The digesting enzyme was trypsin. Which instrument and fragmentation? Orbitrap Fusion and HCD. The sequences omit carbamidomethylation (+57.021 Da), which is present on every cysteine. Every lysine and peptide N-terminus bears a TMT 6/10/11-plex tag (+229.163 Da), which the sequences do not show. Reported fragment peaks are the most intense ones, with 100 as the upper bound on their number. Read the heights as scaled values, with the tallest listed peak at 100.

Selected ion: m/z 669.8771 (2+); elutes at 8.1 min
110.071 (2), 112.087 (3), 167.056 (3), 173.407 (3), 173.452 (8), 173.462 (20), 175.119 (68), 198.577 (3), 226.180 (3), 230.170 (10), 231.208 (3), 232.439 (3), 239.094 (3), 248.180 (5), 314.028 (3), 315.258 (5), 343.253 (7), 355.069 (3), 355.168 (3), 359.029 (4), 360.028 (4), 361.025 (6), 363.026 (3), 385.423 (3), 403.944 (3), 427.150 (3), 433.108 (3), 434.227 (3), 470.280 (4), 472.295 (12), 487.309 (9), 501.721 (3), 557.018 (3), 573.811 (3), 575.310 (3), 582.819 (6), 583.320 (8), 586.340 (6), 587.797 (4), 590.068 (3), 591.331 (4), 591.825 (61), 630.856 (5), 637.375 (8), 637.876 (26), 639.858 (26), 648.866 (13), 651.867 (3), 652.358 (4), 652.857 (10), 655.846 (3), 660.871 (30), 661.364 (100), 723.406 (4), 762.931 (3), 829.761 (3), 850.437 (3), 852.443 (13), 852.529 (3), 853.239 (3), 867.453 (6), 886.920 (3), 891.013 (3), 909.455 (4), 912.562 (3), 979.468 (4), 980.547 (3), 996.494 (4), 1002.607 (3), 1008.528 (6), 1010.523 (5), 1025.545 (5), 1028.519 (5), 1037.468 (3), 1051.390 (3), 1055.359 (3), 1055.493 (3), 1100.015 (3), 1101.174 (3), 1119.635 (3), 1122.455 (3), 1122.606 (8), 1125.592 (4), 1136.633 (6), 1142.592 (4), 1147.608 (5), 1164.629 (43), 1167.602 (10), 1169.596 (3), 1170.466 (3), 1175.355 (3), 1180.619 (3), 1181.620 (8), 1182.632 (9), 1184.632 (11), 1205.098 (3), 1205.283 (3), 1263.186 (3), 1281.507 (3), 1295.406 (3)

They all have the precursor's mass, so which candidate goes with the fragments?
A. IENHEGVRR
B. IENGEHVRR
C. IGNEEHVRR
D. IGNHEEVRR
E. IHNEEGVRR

Option A: IENHEGVRR. Matching the b and y ions to the spectrum gives 13 for A, 11 for B, 7 for C, 7 for D and 10 for E.

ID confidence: 99%
Labelled peaks: [(175.119, "y1"), (487.309, "y4"), (867.453, "y7"), (434.227, "y7 2+"), (996.494, "y8"), (343.253, "b1"), (472.295, "b2"), (586.340, "b3"), (852.443, "b5"), (909.455, "b6"), (1008.528, "b7"), (1164.629, "b8"), (582.819, "b8 2+"), (470.280, "y4-NH3"), (979.468, "y8-NH3"), (1147.608, "b8-NH3"), (573.811, "b8-H2O 2+"), (315.258, "a1"), (1136.633, "a8"), (660.871, "precursor-H2O 2+"), (661.364, "precursor-NH3 2+"), (110.071, "imm H"), (112.087, "imm R-NH3"), (230.170, "tag ion"), (583.320, "b8 2+ 13C")]